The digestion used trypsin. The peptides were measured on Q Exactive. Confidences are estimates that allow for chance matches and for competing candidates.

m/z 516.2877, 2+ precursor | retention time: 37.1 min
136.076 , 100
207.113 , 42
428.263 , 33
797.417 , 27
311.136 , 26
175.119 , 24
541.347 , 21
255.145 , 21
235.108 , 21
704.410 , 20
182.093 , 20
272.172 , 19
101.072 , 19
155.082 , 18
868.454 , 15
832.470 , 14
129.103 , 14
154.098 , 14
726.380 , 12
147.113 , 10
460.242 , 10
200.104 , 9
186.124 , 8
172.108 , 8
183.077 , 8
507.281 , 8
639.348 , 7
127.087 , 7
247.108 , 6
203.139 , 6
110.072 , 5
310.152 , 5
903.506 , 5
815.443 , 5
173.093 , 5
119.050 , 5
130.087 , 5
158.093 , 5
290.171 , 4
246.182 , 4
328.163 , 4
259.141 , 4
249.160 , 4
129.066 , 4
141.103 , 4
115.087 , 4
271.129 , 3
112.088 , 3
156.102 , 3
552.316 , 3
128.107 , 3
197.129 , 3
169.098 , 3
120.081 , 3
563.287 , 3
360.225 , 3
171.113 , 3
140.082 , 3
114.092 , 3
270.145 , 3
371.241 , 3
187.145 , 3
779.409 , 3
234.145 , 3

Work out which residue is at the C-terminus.
R, that is, arginine.

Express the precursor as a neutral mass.
1030.561 Da, the result of (m/z minus 1.00728) times 2.

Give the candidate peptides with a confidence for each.
1) QAQYLGVPR	confident, 99%

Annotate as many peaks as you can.
175.119: y1
272.172: y2
371.241: y3
428.263: y4
541.347: y5
704.410: y6
832.470: y7
903.506: y8
200.104: b2
328.163: b3
158.093: y1-NH3
255.145: y2-NH3
815.443: y7-NH3
182.093: b2-H2O
183.077: b2-NH3
310.152: b3-H2O
311.136: b3-NH3
101.072: a1
172.108: a2
507.281: p-H2O++
171.113: int. LG
197.129: int. VP
112.088: imm. R-NH3
136.076: imm. Y
Another precursor seems to contribute: YAASSYLTR, charge 2, m/z 516.26; its peaks: b2 235.108, y4 552.316, y5 639.348, y6 726.380, y7 797.417, y8 868.454